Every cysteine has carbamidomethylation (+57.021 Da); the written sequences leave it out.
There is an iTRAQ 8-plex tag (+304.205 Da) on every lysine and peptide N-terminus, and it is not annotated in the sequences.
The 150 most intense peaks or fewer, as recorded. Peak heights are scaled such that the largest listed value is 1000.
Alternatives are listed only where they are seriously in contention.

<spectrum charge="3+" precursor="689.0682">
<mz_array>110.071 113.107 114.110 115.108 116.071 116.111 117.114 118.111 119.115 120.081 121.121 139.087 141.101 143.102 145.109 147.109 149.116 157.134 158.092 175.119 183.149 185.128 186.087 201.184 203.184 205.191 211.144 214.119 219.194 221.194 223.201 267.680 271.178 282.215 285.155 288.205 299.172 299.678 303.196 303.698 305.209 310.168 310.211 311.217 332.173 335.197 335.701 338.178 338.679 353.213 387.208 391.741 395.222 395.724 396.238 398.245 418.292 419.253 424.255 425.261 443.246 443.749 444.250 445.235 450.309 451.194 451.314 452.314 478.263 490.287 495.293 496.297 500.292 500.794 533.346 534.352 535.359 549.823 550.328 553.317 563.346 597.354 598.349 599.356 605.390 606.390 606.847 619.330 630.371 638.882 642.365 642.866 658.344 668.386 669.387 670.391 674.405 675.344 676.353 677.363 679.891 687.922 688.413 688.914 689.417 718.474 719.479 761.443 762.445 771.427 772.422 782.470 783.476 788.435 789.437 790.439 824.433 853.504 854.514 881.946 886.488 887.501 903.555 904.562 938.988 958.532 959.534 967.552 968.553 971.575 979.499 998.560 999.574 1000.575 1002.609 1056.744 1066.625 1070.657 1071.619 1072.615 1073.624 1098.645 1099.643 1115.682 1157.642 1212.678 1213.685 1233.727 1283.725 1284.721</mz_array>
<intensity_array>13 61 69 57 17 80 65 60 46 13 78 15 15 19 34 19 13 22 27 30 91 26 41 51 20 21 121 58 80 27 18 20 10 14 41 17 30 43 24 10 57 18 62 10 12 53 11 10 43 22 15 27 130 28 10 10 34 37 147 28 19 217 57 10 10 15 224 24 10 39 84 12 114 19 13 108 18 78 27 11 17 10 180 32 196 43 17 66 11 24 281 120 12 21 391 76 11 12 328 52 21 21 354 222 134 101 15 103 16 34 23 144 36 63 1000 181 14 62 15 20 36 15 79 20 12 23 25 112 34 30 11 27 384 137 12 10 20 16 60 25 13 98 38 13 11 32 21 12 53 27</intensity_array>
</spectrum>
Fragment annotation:
451.314: y_1 +K
598.349: y_2 +M[+15.9949]
299.678: y_2^2
669.387: y_3 +A
335.197: y_3^2
782.470: y_4 +L
391.741: y_4^2
853.504: y_5 +A
967.552: y_6 +N
1066.625: y_7 +V
638.882: y_9^2 +PL
419.253: b_1 +N
490.287: b_2 +A
619.330: b_3 +E
676.353: b_4 +G
789.437: b_5 +L
886.488: b_6 +P
999.574: b_7 +L
1098.645: b_8 +V
1212.678: b_9 +N
1283.725: b_10 +A
534.352: y_2-64
267.680: y_2-64^2
605.390: y_3-64
303.196: y_3-64^2
718.474: y_4-64
903.555: y_6-64
630.371: y_9-17^2
658.344: b_4-18
771.427: b_5-18
761.443: a_5
971.575: a_7
157.134: AL-28 internal
158.092: NA-28 internal
183.149: LP-28 internal
185.128: AL internal
186.087: NA internal
211.144: LP internal
214.119: VN internal
285.155: VNA internal
299.172: NAL internal
310.211: PLV internal
424.255: PLVN internal
495.293: PLVNA internal
305.209: intact tag
113.107: tag reporter
114.110: tag reporter
115.108: tag reporter
116.111: tag reporter
117.114: tag reporter
118.111: tag reporter
119.115: tag reporter
121.121: tag reporter
303.698: y_3-64^2 iso1
311.217: PLV internal iso1
335.701: y_3^2 iso1
425.261: PLVN internal iso1
452.314: y_1 iso1
496.297: PLVNA internal iso1
535.359: y_2-64 iso1
599.356: y_2 iso1
606.390: y_3-64 iso1
670.391: y_3 iso1
719.479: y_4-64 iso1
762.445: a_5 iso1
783.476: y_4 iso1
790.439: b_5 iso1
854.514: y_5 iso1
904.562: y_6-64 iso1
968.553: y_6 iso1
1000.575: b_7 iso1
1099.643: b_8 iso1
1213.685: b_9 iso1
1284.721: b_10 iso1
Matches:
* NAEGLPLVNALAM[+15.9949]K - 0.99
PTMs: oxidation on M13
Chemical formula: C77[13C]14H157N23[15N]2O26S
Calculated mass: 2064.1863 Da
Backbone bonds with an ion: 13 of 13
Organism: Phaeodactylum tricornutum
Precursor neutral mass: 2064.183 Da

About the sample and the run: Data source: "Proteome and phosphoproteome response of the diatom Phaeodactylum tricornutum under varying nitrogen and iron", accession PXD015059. The origin of the sample is Phaeodactylum tricornutum. Sample details: material: cells. Enzyme used for proteolysis: trypsin. Spectrometer: LTQ Orbitrap Velos.